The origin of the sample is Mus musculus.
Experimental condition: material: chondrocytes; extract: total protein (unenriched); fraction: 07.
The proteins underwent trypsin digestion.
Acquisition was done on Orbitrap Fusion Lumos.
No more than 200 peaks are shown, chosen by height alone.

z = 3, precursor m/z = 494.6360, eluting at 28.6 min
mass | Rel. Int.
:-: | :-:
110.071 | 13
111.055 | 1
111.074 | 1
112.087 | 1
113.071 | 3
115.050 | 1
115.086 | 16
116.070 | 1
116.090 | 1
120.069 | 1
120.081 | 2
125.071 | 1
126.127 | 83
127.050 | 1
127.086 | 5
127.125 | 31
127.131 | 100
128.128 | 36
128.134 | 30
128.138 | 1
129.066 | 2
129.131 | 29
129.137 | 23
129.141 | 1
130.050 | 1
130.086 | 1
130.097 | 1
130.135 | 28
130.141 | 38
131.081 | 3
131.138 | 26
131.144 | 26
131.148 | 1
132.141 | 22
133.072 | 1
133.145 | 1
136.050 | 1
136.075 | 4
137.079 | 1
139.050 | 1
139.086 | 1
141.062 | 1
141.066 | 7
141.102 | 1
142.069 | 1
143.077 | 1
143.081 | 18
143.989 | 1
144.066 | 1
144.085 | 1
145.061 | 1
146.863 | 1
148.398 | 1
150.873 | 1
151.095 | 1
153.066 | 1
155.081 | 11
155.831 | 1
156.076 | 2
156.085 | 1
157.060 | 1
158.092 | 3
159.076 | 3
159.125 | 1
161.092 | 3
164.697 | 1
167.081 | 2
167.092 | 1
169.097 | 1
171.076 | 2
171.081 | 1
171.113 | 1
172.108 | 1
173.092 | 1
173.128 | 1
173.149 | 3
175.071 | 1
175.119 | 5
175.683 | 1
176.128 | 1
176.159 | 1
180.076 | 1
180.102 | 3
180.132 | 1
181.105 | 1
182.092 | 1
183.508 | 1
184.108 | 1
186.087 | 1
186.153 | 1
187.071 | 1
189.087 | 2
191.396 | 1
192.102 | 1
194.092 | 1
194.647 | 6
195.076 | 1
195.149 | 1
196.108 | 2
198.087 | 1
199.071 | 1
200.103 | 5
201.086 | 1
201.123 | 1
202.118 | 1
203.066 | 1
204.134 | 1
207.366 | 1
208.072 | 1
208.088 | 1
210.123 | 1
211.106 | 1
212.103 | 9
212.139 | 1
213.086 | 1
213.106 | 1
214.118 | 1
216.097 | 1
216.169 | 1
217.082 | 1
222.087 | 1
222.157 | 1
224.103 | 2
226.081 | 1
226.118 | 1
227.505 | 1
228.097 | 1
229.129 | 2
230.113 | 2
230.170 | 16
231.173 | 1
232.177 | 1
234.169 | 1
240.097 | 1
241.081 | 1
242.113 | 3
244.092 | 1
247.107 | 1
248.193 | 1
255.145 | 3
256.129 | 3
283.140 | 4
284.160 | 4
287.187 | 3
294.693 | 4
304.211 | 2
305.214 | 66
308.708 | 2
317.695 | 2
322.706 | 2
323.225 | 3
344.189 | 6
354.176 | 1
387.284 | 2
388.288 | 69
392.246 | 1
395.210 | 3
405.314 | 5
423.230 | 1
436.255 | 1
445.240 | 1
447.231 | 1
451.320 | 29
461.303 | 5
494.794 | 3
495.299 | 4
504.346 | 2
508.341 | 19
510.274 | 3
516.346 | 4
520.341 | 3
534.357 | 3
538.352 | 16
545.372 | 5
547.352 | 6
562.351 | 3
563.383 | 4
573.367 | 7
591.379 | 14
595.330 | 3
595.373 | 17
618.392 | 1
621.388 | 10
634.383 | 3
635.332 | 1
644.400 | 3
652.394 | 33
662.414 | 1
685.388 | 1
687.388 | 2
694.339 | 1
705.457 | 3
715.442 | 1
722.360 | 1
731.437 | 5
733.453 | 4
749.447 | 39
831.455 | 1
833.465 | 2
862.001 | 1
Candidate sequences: {"AAGTK[TMTpro]PGSGK[TMTpro]": 0.99}
Elemental formula: C52[13C]14H114N14[15N]4O19; Calculated mass: 1480.8859 Da; Mass error: +0.2 ppm; Backbone bonds with an ion: 8 of 9; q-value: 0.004; Source protein: Nucleolar and coiled-body phosphoprotein 1 (Nolc1, E9Q5C9); Taxon: Mus musculus; Measured neutral mass: 1480.886 Da; Order taken from the database: none
Ions assigned: 127.131: reporter; 126.127: reporter; 305.214: tag ion; 749.447: y5; 130.141: reporter; 128.128: reporter; 652.394: y4; 127.125: reporter; 128.134: reporter; 129.131: reporter; 451.320: y1; 130.135: reporter; 131.138: reporter; 131.144: reporter; 129.137: reporter; 132.141: reporter; 508.341: y2; 143.081: b2; 595.373: y3; 115.086: a2; 591.379: y6²⁺; 212.103: AGT-H2O internal; 731.437: y5-H2O; 200.103: b3; 283.140: b4-H2O; 733.453: b5; 242.113: PGS internal; 705.457: a5; 634.383: y4-H2O; 224.103: PGS-H2O internal; 317.695: y4-H2O²⁺; 230.113: AGT internal; 662.414: AGTK[TMTpro] internal; 144.085: b2 13C; 715.442: b5-H2O; 133.145: reporter; 172.108: a3; 182.092: b3-H2O; 125.071: b2-H2O; 213.106: AGT-H2O internal 13C; 128.138: reporter; 116.090: a2 13C; 131.148: reporter; 129.141: reporter